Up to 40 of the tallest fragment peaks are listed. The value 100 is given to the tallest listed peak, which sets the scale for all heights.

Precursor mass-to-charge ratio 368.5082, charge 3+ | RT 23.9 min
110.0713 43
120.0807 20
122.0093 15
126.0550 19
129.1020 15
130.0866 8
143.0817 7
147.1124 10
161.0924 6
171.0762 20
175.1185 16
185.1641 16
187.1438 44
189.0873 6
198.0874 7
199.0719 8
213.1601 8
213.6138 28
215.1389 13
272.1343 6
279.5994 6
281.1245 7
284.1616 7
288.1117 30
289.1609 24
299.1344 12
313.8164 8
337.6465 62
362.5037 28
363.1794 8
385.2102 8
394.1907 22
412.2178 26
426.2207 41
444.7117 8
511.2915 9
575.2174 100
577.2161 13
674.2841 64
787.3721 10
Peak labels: y1 = 175.1185 | y2 = 289.1609 | y3 = 426.2207 | y3++ = 213.6138 | y4 = 575.2174 | y4++ = 288.1117 | y5 = 674.2841 | y5++ = 337.6465 | y6 = 787.3721 | y6++ = 394.1907 | y7++ = 444.7117 | y2-NH3 = 272.1343 | y4-NH3++ = 279.5994 | b2-H2O = 198.0874 | b2-NH3 = 199.0719 | b3-H2O = 299.1344 | b4-H2O = 412.2178 | b5-H2O = 511.2915 | prec-H2O+++ = 362.5037 | int(ST-CO) = 161.0924 | int(ST-H2O) = 171.0762 | int(IV-CO) = 185.1641 | int(TI-CO) = 187.1438 | int(ST) = 189.0873 | int(IV) = 213.1601 | int(TI) = 215.1389 | imm(H) = 110.0713
Best candidate: QSTIVC(mmts)HNR (0.99)
Elemental formula: C43H74N16O14S2 | Mass error: +1.4 ppm | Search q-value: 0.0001 | Taxon: Rattus norvegicus | Observed mass: 1102.503 Da | Order not shown by the fragments: Q1-S2

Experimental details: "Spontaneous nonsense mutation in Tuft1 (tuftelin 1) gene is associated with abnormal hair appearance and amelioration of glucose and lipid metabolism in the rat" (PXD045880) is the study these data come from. The sample was prepared from Rattus norvegicus. Liver powder solubilised in 1% SDS, reduced with TCEP, alkylated with MMTS, SP4 cleanup, Lys-C/trypsin digestion, C18 desalting; 50 cm C18 nanoLC, 120 min gradient, Orbitrap Exploris 480 DDA with FAIMS (-40/-60 V). The protein sample was treated with trypsin for digestion. The measurements used Orbitrap Exploris 480 as the mass spectrometer and HCD for fragmentation.